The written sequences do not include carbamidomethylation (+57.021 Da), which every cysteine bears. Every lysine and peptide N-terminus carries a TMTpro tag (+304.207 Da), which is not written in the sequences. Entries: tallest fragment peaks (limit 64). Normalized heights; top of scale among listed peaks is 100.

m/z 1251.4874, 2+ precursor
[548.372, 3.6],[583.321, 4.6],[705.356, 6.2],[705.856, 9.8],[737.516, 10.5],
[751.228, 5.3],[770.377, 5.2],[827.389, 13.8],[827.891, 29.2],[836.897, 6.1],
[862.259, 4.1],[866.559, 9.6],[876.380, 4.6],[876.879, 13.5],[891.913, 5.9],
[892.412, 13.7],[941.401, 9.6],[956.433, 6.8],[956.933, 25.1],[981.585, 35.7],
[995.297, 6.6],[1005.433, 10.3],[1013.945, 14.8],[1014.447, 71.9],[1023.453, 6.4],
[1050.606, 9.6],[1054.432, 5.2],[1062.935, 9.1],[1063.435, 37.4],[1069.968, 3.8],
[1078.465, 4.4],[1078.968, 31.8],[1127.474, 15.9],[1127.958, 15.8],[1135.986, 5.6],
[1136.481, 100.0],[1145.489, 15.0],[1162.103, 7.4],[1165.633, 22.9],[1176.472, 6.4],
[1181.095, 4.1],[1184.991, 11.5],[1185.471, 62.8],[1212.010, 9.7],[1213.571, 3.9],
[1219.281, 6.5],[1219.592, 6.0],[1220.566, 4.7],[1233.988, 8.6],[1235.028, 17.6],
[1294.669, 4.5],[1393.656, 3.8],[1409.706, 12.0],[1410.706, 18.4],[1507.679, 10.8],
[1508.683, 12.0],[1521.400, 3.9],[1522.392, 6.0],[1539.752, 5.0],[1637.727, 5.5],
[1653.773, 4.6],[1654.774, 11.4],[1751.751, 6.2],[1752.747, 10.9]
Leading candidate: KEDS[Phospho]DEDEDEEDEDD
Confidence: near certain, 99%
Mods: phosphorylation on S4
Monoisotopic mass: 2500.9623 Da
Mass error: -0.8 ppm
Explained intensity: 33%
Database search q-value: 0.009
Source protein: Nucleolin (Ncl, P09405)
Position in protein: 142-156
Species: Mus musculus
Peptide ends: one end was not made by the enzyme
Residues whose order the peaks leave open: S4-D7, E8-D9, E13-D15
Matched peaks:
[548.372, 3.6] [n/a],[583.321, 4.6] [n/a],[705.356, 6.2] [b_7-H3PO4++],[705.856, 9.8] [b_7-H3PO4++ 13C],[737.516, 10.5] [b_1+],
[751.228, 5.3] [y_6+],[770.377, 5.2] [n/a],[827.389, 13.8] [b_9-H3PO4++],[827.891, 29.2] [n/a],[836.897, 6.1] [n/a],
[862.259, 4.1] [n/a],[866.559, 9.6] [b_2+],[876.380, 4.6] [b_9++],[876.879, 13.5] [n/a],[891.913, 5.9] [b_10-H3PO4++],
[892.412, 13.7] [n/a],[941.401, 9.6] [n/a],[956.433, 6.8] [b_11-H3PO4++],[956.933, 25.1] [n/a],[981.585, 35.7] [b_3+],
[995.297, 6.6] [y_8+],[1005.433, 10.3] [b_11++],[1013.945, 14.8] [b_12-H3PO4++],[1014.447, 71.9] [n/a],[1023.453, 6.4] [n/a],
[1050.606, 9.6] [b_4-H3PO4+],[1054.432, 5.2] [b_12-NH3++],[1062.935, 9.1] [b_12++],[1063.435, 37.4] [n/a],[1069.968, 3.8] [n/a],
[1078.465, 4.4] [b_13-H3PO4++],[1078.968, 31.8] [n/a],[1127.474, 15.9] [n/a],[1127.958, 15.8] [n/a],[1135.986, 5.6] [b_14-H3PO4++],
[1136.481, 100.0] [n/a],[1145.489, 15.0] [n/a],[1162.103, 7.4] [n/a],[1165.633, 22.9] [b_5-H3PO4+],[1176.472, 6.4] [n/a],
[1181.095, 4.1] [n/a],[1184.991, 11.5] [n/a],[1185.471, 62.8] [n/a],[1212.010, 9.7] [n/a],[1213.571, 3.9] [n/a],
[1219.281, 6.5] [n/a],[1219.592, 6.0] [n/a],[1220.566, 4.7] [n/a],[1233.988, 8.6] [n/a],[1235.028, 17.6] [n/a],
[1294.669, 4.5] [b_6-H3PO4+],[1393.656, 3.8] [n/a],[1409.706, 12.0] [b_7-H3PO4+],[1410.706, 18.4] [b_7-H3PO4+ 13C],[1507.679, 10.8] [b_7+],
[1508.683, 12.0] [b_7+ 13C],[1521.400, 3.9] [y_12+],[1522.392, 6.0] [y_12+ 13C],[1539.752, 5.0] [n/a],[1637.727, 5.5] [n/a],
[1653.773, 4.6] [b_9-H3PO4+],[1654.774, 11.4] [n/a],[1751.751, 6.2] [b_9+],[1752.747, 10.9] [b_9+ 13C]

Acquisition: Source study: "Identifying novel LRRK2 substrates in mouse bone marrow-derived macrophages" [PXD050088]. The sample was obtained from Mus musculus. The enzyme used for digestion was trypsin. These are CID spectra acquired on Orbitrap Eclipse.